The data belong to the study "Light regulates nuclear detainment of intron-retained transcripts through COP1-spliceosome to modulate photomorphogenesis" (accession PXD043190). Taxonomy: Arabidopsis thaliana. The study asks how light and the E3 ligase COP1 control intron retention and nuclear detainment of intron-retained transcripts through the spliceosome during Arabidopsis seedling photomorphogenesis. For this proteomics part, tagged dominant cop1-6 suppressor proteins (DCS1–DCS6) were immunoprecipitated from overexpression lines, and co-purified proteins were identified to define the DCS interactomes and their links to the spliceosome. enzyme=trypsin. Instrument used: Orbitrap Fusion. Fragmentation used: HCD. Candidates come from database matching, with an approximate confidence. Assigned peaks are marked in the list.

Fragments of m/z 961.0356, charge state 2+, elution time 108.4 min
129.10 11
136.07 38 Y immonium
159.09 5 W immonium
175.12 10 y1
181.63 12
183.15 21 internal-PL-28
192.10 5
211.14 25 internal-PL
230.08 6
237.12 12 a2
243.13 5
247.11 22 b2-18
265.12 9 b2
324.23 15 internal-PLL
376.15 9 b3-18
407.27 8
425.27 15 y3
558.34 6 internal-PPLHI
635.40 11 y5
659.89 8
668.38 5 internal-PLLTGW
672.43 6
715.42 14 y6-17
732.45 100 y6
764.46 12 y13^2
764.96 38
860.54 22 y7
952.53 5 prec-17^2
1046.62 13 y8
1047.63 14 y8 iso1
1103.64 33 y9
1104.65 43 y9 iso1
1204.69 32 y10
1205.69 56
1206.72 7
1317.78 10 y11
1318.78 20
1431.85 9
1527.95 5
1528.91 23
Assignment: YTEPLLTGWKPPLHIR 99%
PTMs: none | Formula: C92H141N23O22 | Error: -2.9 ppm | Explained intensity: 69% | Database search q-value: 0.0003 | Protein match: DEAD-box ATP-dependent RNA helicase 35 (RH35, Q9LU46) | Stretches of unproven order: Y1-T2, P4-L5, P12-L13, H14-I15